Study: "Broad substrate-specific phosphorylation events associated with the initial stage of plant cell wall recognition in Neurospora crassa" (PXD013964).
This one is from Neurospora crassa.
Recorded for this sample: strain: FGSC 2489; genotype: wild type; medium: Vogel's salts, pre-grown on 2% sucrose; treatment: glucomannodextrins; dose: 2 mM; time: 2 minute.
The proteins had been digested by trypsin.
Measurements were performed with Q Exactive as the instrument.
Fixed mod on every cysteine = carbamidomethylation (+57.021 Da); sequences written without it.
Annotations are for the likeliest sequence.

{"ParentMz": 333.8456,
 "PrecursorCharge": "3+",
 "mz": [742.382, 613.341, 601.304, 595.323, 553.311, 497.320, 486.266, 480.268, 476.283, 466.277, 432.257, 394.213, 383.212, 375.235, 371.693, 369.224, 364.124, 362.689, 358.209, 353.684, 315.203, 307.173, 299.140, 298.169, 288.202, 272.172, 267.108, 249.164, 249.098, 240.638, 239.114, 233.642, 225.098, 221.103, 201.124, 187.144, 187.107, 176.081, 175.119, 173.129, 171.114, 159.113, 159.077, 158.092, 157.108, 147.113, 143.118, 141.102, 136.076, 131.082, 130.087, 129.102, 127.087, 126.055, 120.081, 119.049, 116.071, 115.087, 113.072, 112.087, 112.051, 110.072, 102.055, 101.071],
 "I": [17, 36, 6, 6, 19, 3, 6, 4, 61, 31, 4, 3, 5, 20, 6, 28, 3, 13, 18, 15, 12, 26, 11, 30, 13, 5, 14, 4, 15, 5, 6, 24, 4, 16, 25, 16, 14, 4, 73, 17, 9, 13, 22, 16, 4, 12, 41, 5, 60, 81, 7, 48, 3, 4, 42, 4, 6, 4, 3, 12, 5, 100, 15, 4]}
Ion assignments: 175.119: y1 +R; 288.202: y2 +L; 375.235: y3 +S; 476.283: y4 +T; 613.341: y5 +H; 307.173: y5++; 742.382: y6 +E; 371.693: y6++; 159.077: b2 +SA; 157.108: y1-H2O; 158.092: y1-NH3; 358.209: y3-NH3; 595.323: y5-H2O; 298.169: y5-H2O++; 362.689: y6-H2O++; 131.082: a2; 143.118: AV-CO internal; 171.114: AV internal; 173.129: SL-CO internal; 201.124: SL internal; 221.103: HT-H2O internal; 239.114: HT internal; 249.098: EH-H2O internal; 267.108: EH internal; 102.055: imm. E; 110.072: imm. H; 112.087: imm. R-NH3
Assignment: SAVEHTSLR (high, 99%)
PTMs: none
Share of listed intensity explained: 62%
Bonds covered: 7 of 8
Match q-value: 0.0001
Precursor neutral mass: 998.515 Da
Order taken from the database: S1-A2